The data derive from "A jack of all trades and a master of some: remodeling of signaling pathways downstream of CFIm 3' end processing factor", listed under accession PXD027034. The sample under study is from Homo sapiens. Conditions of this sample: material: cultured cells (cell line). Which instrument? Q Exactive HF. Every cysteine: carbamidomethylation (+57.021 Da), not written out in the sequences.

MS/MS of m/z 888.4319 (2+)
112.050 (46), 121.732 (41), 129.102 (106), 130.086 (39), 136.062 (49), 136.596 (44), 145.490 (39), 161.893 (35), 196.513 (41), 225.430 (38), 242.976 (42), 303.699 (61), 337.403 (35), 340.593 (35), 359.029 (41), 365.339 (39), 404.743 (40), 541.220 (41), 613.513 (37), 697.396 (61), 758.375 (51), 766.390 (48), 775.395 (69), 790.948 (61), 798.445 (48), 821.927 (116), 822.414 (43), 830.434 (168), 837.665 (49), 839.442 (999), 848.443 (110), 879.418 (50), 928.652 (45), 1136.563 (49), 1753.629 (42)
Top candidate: unassigned
Measured neutral mass: 1774.849 Da